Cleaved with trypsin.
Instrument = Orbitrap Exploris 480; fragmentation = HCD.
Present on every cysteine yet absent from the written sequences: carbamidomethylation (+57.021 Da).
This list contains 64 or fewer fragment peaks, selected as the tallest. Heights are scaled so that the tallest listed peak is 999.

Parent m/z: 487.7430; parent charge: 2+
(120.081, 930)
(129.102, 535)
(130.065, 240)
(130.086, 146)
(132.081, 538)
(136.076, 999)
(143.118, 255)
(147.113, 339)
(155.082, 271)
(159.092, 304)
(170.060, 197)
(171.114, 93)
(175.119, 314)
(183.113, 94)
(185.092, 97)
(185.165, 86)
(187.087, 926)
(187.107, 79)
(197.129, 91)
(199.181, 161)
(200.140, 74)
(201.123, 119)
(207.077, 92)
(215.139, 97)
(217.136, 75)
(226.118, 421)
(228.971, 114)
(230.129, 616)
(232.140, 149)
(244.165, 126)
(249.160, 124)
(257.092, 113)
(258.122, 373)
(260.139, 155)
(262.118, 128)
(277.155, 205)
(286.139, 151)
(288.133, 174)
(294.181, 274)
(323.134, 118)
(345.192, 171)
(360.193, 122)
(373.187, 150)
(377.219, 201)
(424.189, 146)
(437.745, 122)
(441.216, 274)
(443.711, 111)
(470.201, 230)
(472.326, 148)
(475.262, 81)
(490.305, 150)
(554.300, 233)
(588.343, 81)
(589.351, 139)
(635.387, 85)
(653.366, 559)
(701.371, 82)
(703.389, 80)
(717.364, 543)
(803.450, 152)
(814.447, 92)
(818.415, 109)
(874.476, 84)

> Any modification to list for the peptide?
Yes, the peptide bears oxidation on M5.

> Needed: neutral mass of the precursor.
From (m/z − 1.00728) × 2 we get 973.471 Da.

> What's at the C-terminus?
K = lysine.

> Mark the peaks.
y1 147.11, y2 294.18, y3 441.22, y4 554.30, y5 717.36, b2 258.12, y1-H2O 129.10, y1-NH3 130.09, y2-NH3 277.16, y3-CH4SO 377.22, y3-NH3 424.19, y4-CH4SO 490.31, y5-CH4SO 653.37, y6-NH3++ 443.71, a2 230.13, immonium F 120.08, immonium Y 136.08, immonium W 159.09

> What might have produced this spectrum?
{"AWYLM(ox)FK": 0.99}